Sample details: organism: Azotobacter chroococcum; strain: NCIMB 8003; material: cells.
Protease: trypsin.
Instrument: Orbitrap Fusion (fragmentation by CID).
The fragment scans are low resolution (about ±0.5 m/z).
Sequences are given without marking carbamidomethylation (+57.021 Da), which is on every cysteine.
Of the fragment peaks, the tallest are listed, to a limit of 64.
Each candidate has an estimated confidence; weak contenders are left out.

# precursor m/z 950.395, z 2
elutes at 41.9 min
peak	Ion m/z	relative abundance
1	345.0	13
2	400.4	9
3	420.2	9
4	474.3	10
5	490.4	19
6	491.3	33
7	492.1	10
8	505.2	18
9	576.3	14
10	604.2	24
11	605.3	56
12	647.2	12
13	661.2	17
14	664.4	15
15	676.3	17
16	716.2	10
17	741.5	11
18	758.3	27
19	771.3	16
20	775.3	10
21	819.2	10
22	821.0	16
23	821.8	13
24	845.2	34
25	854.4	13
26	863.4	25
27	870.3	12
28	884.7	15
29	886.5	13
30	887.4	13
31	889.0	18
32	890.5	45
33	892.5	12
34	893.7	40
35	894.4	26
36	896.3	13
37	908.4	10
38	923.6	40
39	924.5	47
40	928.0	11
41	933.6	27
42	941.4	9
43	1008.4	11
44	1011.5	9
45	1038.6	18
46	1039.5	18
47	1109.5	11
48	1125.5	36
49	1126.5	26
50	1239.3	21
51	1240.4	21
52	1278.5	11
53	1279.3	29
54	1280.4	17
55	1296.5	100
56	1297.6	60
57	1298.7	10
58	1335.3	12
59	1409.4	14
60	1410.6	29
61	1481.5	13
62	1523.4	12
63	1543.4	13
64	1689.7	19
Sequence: VCCAIGNSDGNFDEGER
Estimated probability: 0.99
Other candidates: none found
Modified residues: only the fixed ones
Elemental formula: C74H114N24O31S2
Calculated monoisotopic mass: 1898.7523 Da
Matched intensity: 45%
Backbone bonds with an ion: 10 of 16
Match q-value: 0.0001
Observed mass: 1898.775 Da
What each peak is: b(3) = 420.2 | y(4) = 490.4 | b(4) = 491.3 | a(5) = 576.3 | b(5) = 604.2 | y(5) = 605.3 | b(6) = 661.2 | b(7)-NH3 = 758.3 | b(7) = 775.3 | y(15)^2 = 821.0 | y(8) = 923.6 | parent-H2O^2 = 941.4 | y(9) = 1038.6 | y(10) = 1125.5 | y(10) 13C = 1126.5 | y(11) = 1239.3 | b(12)-NH3 or y(12)-H2O = 1278.5 | y(12) = 1296.5 | y(12) 13C = 1297.6 | y(13) = 1409.4 | b(13) = 1410.6